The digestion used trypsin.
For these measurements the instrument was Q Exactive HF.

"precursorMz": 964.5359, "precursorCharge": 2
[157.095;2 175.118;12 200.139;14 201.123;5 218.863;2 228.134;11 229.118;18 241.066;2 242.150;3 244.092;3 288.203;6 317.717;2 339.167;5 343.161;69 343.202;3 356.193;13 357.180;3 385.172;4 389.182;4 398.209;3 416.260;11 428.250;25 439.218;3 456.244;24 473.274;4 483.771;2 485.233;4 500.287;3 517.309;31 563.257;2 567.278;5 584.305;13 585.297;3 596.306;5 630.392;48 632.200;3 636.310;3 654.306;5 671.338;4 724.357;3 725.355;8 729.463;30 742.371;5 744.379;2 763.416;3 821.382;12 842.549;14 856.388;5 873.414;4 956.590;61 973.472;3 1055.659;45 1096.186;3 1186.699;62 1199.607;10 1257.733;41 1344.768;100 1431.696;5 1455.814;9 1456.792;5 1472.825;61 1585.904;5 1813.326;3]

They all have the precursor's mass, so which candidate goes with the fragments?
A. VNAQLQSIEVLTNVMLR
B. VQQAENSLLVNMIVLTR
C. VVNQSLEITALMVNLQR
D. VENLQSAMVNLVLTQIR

D (VENLQSAMVNLVLTQIR).

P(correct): 99%
Ions assigned: y1 at 175.118; int. NL-CO at 200.139; a2 at 201.123; int. NL at 228.134; b2 at 229.118; int. LQ at 242.150; int. EN at 244.092; y2 at 288.203; b3 at 343.161; int. NLQ at 356.193; y3 at 416.260; a4 at 428.250; b4-NH3 at 439.218; b4 at 456.244; int. ENLQ at 485.233; y4-NH3 at 500.287; y4 at 517.309; b5-NH3 at 567.278; b5 at 584.305; y5 at 630.392; b6-NH3 at 654.306; b6 at 671.338; b7-H2O at 724.357; y6 at 729.463; b7 at 742.371; y7 at 842.549; b8-NH3 at 856.388; b8 at 873.414; y8 at 956.590; y9 at 1055.659; y10 at 1186.699; b11 at 1199.607; y11 at 1257.733; y12 at 1344.768; y13 at 1472.825; y14 at 1585.904